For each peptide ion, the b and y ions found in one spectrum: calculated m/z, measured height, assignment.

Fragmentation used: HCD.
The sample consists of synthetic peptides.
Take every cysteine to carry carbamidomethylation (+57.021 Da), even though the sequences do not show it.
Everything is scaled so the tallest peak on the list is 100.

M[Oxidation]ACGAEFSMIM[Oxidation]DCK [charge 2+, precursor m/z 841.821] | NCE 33
147.113 37 y(1)
219.080 100 b(2)
436.132 98 b(4)
450.685 65 y(7)²⁺
1304.532 23 y(11)

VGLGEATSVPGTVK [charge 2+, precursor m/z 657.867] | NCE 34
147.113 19 y(1)
157.097 18 b(2)
270.181 65 b(3)
327.203 10 b(4)
456.245 4 b(5)
527.282 4 b(6)
628.330 2 b(7)
1045.552 100 y(11)

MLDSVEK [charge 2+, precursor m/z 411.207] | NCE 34
147.113 100 y(1)
245.132 10 b(2)
276.155 85 y(2)
375.224 28 y(3)
462.256 52 y(4)
577.283 98 y(5)
690.367 97 y(6)

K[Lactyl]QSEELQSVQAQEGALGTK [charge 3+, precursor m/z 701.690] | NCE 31
147.113 100 y(1)
248.160 25 y(2)
273.132 6 b(4)²⁺
305.182 16 y(3)
329.182 13 b(2)
338.187 8 y(7)²⁺
418.266 15 y(4)
501.741 13 b(8)²⁺
546.325 21 y(6)
551.275 8 b(9)²⁺
551.299 19 y(11)²⁺
650.823 10 b(11)²⁺
674.299 45 b(5)
675.367 22 y(7)
787.383 35 b(6)
803.426 5 y(8)
874.463 32 y(9)
899.945 5 b(16)²⁺
951.974 4 y(18)²⁺
1002.521 27 y(10)
1101.590 35 y(11)
1188.622 6 y(12)
1229.601 2 b(10)

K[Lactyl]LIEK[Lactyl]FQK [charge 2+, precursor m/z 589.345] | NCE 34
147.113 24 y(1)
275.171 10 y(2)
314.207 36 b(2)
422.240 24 y(3)
427.292 16 b(3)
556.334 7 b(4)
622.356 25 y(4)
751.398 43 y(5)
756.450 4 b(5)
864.483 100 y(6)
977.567 32 y(7)

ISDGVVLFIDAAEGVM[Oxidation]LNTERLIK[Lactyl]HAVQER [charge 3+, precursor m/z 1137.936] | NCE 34
175.119 84 y(1)
201.123 5 b(2)
304.162 36 y(2)
316.150 35 b(3)
373.172 62 b(4)
470.254 8 y(7)²⁺
472.240 100 b(5)
571.309 76 b(6)
684.393 24 b(7)
1234.632 6 y(21)²⁺
1321.770 7 y(10)

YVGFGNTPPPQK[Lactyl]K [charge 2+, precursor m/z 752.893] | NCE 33
147.113 8 y(1)
263.139 18 b(2)
320.160 15 b(3)
347.229 8 y(2)
383.727 4 y(6)²⁺
434.250 2 y(7)²⁺
572.340 21 y(4)
638.293 2 b(6)
669.393 46 y(5)
739.341 2 b(7)
766.446 100 y(6)
867.493 11 y(7)
981.536 3 y(8)
1038.558 21 y(9)
1185.626 4 y(10)
1242.648 26 y(11)

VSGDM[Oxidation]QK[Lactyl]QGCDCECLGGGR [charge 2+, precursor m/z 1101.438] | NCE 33
175.119 21 y(1)
289.162 30 y(3)
346.183 100 y(4)
359.156 13 b(4)
459.267 38 y(5)
834.366 14 b(7)

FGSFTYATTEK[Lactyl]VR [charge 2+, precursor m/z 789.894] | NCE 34
175.119 100 y(1)
205.097 24 b(2)
292.129 39 b(3)
805.441 54 y(6)
876.479 53 y(7)
1039.542 74 y(8)
1140.589 51 y(9)

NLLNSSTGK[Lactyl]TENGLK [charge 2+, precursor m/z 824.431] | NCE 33
147.113 21 y(1)
228.134 100 b(2)
317.218 16 y(3)
341.218 77 b(3)
431.261 27 y(4)
459.748 5 y(8)²⁺
542.293 6 b(5)
560.304 18 y(5)
661.352 51 y(6)
861.468 12 y(7)
918.489 43 y(8)
1019.537 41 y(9)
1088.558 14 b(10)
1106.569 37 y(10)
1193.601 66 y(11)
1307.644 83 y(12)
1420.728 26 y(13)